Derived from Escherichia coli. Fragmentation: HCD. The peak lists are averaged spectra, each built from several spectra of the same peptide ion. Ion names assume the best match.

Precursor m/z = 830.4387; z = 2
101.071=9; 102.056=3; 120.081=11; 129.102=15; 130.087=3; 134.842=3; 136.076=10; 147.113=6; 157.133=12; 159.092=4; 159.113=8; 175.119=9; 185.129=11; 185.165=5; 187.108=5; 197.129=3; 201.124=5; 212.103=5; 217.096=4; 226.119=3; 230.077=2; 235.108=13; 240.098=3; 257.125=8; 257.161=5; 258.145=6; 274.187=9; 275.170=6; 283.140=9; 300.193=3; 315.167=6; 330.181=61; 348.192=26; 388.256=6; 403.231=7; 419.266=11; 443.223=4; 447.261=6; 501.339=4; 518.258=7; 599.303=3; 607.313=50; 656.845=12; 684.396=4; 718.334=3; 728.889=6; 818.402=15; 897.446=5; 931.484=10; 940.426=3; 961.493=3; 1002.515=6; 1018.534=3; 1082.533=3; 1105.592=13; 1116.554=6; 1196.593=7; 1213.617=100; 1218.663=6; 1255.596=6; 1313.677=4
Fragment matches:
m/z 1213.617: y11
m/z 330.181: b3-H2O
m/z 607.313: y11++
m/z 348.192: b3
m/z 818.402: y7
m/z 235.108: b2
m/z 656.845: y12++
m/z 157.133: internal-AL-CO
m/z 185.129: internal-AL
m/z 419.266: a4
m/z 120.081: F immonium
m/z 931.484: y8
m/z 274.187: y2
m/z 175.119: y1
m/z 283.140: internal-PNA
m/z 518.258: y4
m/z 1196.593: y11-NH3
m/z 403.231: y3
m/z 447.261: b4
m/z 1002.515: y9
m/z 1116.554: y10
m/z 212.103: internal-PN
m/z 201.124: internal-SI
m/z 257.161: y2-NH3
m/z 217.096: b2-H2O
m/z 300.193: internal-SIV
m/z 102.056: E immonium
m/z 197.129: internal-VP
Potential peptides:
* FSIVPNALGKDDEVR (confidence 0.99)
Modified residues: none | Calculated mass: 1658.8628 Da | Explained intensity: 70% | Bonds covered: 11 of 14 | From protein: Formate acetyltransferase 1 (pflB, P09373) | Species: Escherichia coli | Residues the ladder does not order: F1-S2, G9-D11